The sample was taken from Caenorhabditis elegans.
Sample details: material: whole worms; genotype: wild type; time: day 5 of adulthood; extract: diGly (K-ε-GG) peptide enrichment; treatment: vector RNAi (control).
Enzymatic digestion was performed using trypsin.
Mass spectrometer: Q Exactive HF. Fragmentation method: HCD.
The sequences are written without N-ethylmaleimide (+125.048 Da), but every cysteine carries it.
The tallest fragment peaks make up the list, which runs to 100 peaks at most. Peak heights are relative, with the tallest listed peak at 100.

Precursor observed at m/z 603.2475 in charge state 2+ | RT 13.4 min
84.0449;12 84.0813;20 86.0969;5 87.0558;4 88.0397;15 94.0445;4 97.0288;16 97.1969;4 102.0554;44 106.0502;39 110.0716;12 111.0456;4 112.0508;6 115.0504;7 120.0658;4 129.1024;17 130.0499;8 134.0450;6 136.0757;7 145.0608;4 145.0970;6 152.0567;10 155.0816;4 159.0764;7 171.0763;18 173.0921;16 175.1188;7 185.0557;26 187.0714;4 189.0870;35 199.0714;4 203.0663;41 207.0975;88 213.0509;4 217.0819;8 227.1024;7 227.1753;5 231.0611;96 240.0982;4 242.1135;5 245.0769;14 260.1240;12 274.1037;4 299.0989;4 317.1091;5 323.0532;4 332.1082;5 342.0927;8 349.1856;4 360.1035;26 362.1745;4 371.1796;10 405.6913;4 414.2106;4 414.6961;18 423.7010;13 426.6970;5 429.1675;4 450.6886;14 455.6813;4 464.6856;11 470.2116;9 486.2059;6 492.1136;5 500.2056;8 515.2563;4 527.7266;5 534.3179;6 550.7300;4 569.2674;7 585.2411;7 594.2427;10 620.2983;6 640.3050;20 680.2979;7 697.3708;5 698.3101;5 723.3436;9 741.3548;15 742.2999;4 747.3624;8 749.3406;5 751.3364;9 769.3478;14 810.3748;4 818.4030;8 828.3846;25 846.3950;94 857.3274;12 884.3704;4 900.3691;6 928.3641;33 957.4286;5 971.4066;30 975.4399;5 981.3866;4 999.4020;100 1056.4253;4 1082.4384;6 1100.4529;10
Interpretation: DDEPERDAATS
Certainty: 0.99
Modified residues: none; Elemental formula: C46H72N14O24; Calculated monoisotopic mass: 1204.4844 Da; Mass error: -3.3 ppm; Explained intensity: 70%; Bonds covered: 9 of 10; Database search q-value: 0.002; Taxon: Caenorhabditis elegans; Observed mass: 1204.480 Da; Order taken from the database: none
Peak assignments: b9 at 999.40 | b2 at 231.06 | y8 at 846.40 | y2 at 207.10 | immonium E at 102.06 | a2 at 203.07 | y1 at 106.05 | y2-H2O at 189.09 | b8 at 928.36 | a9 at 971.41 | b3 at 360.10 | y8-H2O at 828.38 | int(PERDAA) at 640.31 | y8-H2O²⁺ at 414.70 | int(AT) at 173.09 | a1 at 88.04 | int(DE) at 245.08 | y8²⁺ at 423.70 | immonium E-H2O at 84.04 | b7 at 857.33 | y3-H2O at 260.12 | b8²⁺ at 464.69 | b10 at 1100.45 | prec-H2O²⁺ at 594.24 | int(DE-CO) at 217.08 | b3-H2O at 342.09 | b9²⁺ at 500.21 | int(PERDA) at 569.27 | int(EP) at 227.10 | int(DA-CO) at 159.08 | int(AT-CO) at 145.10 | y6 at 620.30 | b10-H2O at 1082.44 | a8 at 900.37 | a3 at 332.11 | y9 at 975.44 | y7 at 749.34 | y9-H2O at 957.43 | b6 at 742.30 | b8-H2O²⁺ at 455.68 | b9-H2O at 981.39 | int(RDAA) at 414.21 | b10²⁺ at 550.73 | b2-H2O at 213.05 | int(DA) at 187.07 | b7²⁺ at 429.17 | int(AT-H2O) at 155.08